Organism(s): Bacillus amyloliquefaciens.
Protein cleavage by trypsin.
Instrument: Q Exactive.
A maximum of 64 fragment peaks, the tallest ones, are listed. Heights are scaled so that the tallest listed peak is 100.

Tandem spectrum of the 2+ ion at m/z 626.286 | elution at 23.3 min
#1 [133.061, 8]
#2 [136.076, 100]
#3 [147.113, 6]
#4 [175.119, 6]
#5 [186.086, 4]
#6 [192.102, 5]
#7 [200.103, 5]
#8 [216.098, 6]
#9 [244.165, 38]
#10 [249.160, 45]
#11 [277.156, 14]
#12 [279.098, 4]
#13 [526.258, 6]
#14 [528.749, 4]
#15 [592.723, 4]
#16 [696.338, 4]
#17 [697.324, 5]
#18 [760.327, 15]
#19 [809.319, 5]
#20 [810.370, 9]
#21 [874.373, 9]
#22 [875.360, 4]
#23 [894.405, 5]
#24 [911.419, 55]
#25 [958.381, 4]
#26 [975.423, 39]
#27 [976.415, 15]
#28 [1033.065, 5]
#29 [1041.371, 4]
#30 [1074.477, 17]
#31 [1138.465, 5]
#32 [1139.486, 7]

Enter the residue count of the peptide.
It has 10 residues.

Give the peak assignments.
y1 175.119, y4 526.258, y6 760.327, y7 874.373, y8 975.423, y9 1138.465, b2 277.156, y7-64 810.370, y8-64 911.419, y8-17 958.381, a2 249.160, internal TN 216.098, imm. Y 136.076

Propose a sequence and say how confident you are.
IYTNSM[+15.9949]TSYR - 99%

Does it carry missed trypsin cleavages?
The peptide contains none.

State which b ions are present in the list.
b2.